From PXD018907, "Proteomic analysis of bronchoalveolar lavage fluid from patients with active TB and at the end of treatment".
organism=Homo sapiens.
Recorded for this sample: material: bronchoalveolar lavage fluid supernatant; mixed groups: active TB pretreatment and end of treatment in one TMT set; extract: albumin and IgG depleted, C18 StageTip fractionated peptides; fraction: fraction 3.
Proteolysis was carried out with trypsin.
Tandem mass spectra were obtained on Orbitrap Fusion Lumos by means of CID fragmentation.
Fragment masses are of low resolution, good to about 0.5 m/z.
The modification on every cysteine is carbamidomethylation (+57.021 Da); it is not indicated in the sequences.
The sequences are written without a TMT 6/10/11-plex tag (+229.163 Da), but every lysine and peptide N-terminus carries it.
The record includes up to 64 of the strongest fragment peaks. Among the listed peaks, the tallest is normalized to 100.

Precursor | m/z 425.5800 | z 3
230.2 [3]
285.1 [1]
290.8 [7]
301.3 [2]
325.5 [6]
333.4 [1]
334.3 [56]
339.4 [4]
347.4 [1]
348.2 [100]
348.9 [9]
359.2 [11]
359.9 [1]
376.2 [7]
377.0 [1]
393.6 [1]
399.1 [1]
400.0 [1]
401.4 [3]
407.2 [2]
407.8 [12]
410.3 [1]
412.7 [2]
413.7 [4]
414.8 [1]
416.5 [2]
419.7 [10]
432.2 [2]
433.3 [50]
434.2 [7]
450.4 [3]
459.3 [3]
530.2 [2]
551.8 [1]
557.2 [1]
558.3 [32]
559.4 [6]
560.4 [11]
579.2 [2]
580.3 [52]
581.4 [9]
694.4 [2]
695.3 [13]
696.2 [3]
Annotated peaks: 376.2 -> y(1) +K; 433.3 -> y(2) +G; 580.3 -> y(3) +F; 290.8 -> y(3)(2+); 558.3 -> b(3) +AQE; 695.3 -> b(4) +H; 348.2 -> b(4)(2+); 450.4 -> b(6)(2+) +FG; 359.2 -> y(4)(2+) or y(1)-NH3; 419.7 -> p-H2O(3+); 377.0 -> y(1) 13C; 434.2 -> y(2) 13C; 559.4 -> b(3) 13C; 581.4 -> y(3) 13C; 696.2 -> b(4) 13C
ID: AQEHFGK
Match confidence: 99%
Runners-up: none
Modified residues: only the fixed ones | Calculated mass: 1273.7185 Da | Peptide ends: one end was not made by the enzyme | Stretches of unproven order: A1-E3